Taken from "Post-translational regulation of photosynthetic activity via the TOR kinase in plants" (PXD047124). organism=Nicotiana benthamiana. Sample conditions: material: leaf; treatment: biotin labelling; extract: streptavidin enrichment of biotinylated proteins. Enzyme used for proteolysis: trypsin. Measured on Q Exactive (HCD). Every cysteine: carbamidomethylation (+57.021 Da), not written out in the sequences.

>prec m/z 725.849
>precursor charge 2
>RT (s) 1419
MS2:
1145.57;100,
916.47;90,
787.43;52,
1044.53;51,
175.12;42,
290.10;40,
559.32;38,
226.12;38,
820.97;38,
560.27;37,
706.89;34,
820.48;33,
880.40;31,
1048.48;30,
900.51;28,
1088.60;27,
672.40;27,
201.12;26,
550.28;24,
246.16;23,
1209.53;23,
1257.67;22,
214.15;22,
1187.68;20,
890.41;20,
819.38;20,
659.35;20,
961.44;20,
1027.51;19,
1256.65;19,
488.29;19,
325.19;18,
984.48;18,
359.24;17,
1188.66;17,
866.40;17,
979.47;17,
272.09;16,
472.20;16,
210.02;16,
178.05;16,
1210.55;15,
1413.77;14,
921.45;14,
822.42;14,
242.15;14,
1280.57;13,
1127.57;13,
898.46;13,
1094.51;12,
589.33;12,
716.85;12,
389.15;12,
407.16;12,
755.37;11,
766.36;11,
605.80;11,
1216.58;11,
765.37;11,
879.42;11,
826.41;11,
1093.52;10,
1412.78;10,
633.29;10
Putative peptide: ASM[Oxidation]TQEDLAELAR
Estimated probability: 0.99
Modifications: oxidation on M3 | Elemental formula: C58H99N17O24S | Calculated mass: 1449.6770 Da | Intensity explained: 37% | Bonds covered: 10 of 12 | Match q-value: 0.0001 | Neutral mass: 1449.683 Da
Ion assignments:
  175.12 y1
  246.16 y2
  359.24 y3
  389.15 b4-18
  407.16 b4
  488.29 y4
  559.32 y5
  672.40 y6
  716.85 prec-18(2+)
  787.43 y7
  898.46 y8-18
  916.47 y8
  1027.51 y9-17
  1044.53 y9
  1127.57 y10-18
  1145.57 y10